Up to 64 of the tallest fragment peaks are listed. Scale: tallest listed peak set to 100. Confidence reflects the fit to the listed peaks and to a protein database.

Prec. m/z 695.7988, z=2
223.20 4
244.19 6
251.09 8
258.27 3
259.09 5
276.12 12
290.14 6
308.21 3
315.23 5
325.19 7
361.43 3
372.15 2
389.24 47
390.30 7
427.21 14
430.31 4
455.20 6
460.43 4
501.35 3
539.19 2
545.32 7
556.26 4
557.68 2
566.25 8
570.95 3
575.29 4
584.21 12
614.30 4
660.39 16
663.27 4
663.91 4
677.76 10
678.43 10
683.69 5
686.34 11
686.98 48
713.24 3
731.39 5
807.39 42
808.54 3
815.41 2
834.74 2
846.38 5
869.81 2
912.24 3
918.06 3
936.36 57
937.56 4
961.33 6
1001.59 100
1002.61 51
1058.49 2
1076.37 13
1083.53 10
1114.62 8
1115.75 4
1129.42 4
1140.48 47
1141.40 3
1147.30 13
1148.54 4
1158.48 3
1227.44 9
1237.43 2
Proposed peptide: YSGFEFDDDAPK
Confidence: 0.90
Calculated mass: 1389.5725 Da; Bonds covered: 10 of 11; Order taken from the database: P11-K12
Peak identities: 223.20 a2; 244.19 y2; 251.09 b2; 290.14 b3-H2O; 308.21 b3; 315.23 y3; 427.21 a4; 430.31 y4; 455.20 b4; 545.32 y5; 556.26 a5; 566.25 b5-H2O; 584.21 b5; 614.30 y11++; 660.39 y6; 686.98 prec-H2O++; 713.24 b6-H2O; 731.39 b6; 807.39 y7; 808.54 y7 isotope; 846.38 b7; 936.36 y8; 961.33 b8; 1058.49 b9-H2O; 1076.37 b9; 1083.53 y9; 1129.42 b10-H2O; 1140.48 y10; 1141.40 y10 isotope; 1147.30 b10; 1227.44 y11

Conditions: The study examines how the marine verrucomicrobium Lentimonas sp. CC4 degrades complex sulfated fucans from brown algae using a large plasmid carrying many glycoside hydrolases and sulfatases. Proteomes were compared across cultures grown in minimal medium on different carbon sources (iota-carrageenan, galactose, fucose, and sulfated fucans from two algae), in triplicate. Cells harvested mid-exponential, washed, sonicated for soluble proteins; 15 µg separated by SDS-PAGE, lanes cut into ten slices, trypsin in-gel digestion; nanoACQUITY UPLC C18 reversed-phase coupled to LTQ-Orbitrap MS/MS. Sample conditions: organism: Lentimonas sp; material: cells; extract: soluble proteins, in-gel tryptic digest. Protein cleavage by trypsin. Data were collected with CID fragmentation on LTQ Orbitrap. Fragment masses are of low resolution, good to about 0.5 m/z.